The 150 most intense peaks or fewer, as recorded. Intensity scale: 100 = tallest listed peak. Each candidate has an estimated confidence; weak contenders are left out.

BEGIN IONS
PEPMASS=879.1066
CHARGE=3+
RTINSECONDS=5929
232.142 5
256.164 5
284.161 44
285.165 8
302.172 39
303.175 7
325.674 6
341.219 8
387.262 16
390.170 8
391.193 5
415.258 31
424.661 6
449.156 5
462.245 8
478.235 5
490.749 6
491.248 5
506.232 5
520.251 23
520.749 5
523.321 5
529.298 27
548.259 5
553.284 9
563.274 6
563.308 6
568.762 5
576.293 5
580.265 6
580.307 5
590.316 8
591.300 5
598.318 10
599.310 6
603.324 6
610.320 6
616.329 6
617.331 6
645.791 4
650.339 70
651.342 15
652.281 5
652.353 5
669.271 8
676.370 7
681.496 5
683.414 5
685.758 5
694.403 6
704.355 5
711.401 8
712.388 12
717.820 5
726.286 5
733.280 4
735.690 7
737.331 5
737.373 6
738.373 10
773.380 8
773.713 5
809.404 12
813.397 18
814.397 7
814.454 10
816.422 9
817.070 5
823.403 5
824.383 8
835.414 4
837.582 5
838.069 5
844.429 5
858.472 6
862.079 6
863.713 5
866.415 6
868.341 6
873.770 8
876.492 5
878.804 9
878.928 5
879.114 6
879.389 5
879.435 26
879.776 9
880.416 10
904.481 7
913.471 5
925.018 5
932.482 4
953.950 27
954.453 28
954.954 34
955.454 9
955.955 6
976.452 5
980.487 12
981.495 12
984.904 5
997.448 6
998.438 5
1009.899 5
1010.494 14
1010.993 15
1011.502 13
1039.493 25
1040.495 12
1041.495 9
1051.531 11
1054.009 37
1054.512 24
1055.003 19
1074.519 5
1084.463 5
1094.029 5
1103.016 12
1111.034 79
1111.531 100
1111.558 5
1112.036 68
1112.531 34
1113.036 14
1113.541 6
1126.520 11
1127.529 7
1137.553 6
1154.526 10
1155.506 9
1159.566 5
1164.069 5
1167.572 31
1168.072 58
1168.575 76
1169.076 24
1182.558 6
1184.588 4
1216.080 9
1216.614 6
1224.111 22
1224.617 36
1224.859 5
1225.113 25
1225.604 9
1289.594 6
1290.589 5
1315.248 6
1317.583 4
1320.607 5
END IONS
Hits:
1. STLINSLFLT[Formyl]DLYSPEYPGPSHR (prob. 60%)
2. STLINSLFLTDLYS[Formyl]PEYPGPSHR (prob. 25%)
Positional isomers that this scan does not fully resolve.
Source protein: Septin-7 (SEPTIN7, Q16181)
Residues: 64-86
Taxon: Homo sapiens
Assignments, assuming the first:
* 284.16 = b3-H2O+
* 285.17 = b3-H2O+ iso1
* 302.17 = b3+
* 303.18 = b3+ iso1
* 325.67 = y6++
* 341.22 = LIN internal
* 387.26 = a4+
* 415.26 = b4+
* 520.25 = y9++
* 520.75 = y9++ iso1
* 529.30 = b5+
* 553.28 = y5+
* 598.32 = b6-H2O+
* 599.31 = b6-NH3+
* 616.33 = b6+
* 650.34 = y6+
* 651.34 = y6+ iso1
* 711.40 = b7-H2O+
* 712.39 = b7-NH3+
* 813.40 = y7+
* 814.40 = y7+ iso1
* 858.47 = b8-H2O+
* 876.49 = b8+
* 953.95 = y16++
* 954.45 = y16++ iso1
* 954.95 = y16++ iso2
* 955.45 = y16++ iso3
* 1010.49 = y17++
* 1010.99 = y17++ iso1
* 1011.50 = y17++ iso2
* 1039.49 = y9+
* 1040.50 = y9+ iso1
* 1041.50 = y9+ iso2
* 1054.01 = y18++
* 1054.51 = y18++ iso1
* 1111.03 = y19++
* 1111.53 = y19++ iso1
* 1112.04 = y19++ iso2
* 1112.53 = y19++ iso3
* 1126.52 = y10+
* 1127.53 = y10+ iso1
* 1167.57 = y20++
* 1168.07 = y20++ iso1
* 1168.58 = y20++ iso2
* 1169.08 = y20++ iso3
* 1216.61 = b11-NH3+
* 1224.11 = y21++
* 1224.62 = y21++ iso1
* 1225.11 = y21++ iso2
* 1225.60 = y21++ iso3
* 1289.59 = y11+
* 1290.59 = y11+ iso1

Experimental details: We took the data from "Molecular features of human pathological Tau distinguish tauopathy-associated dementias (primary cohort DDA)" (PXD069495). The sample was taken from Homo sapiens. Protein cleavage by trypsin. Spectrometer: timsTOF Pro.